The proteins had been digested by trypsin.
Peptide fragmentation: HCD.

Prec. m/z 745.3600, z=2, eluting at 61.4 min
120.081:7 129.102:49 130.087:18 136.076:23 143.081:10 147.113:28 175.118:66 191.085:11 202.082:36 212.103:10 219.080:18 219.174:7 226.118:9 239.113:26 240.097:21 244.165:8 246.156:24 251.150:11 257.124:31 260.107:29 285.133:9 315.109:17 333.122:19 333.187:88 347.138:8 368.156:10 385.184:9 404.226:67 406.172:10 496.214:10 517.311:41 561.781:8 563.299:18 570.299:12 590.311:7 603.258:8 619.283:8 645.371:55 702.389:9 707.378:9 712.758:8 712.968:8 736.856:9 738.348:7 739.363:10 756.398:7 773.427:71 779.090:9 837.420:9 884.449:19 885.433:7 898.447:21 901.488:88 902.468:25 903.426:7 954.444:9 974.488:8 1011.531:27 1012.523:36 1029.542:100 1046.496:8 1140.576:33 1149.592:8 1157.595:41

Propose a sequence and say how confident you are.
[+43.0058]-ASMQQQQQLASAR, 0.99

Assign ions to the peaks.
175.118	y1
246.156	y2
333.187	y3
404.226	y4
517.311	y5
645.371	y6
773.427	y7
901.488	y8
1029.542	y9
1157.595	y10
202.082	b2
333.122	b3
756.398	y7-NH3
884.449	y8-NH3
1011.531	y9-H2O
1012.523	y9-NH3
1140.576	y10-NH3
570.299	y10-H2O(2+)
315.109	b3-H2O
736.856	precursor-NH3(2+)
191.085	internal-SM-CO
219.080	internal-SM
257.124	internal-QQ
260.107	internal-MQ
347.138	internal-SMQ
385.184	internal-QQQ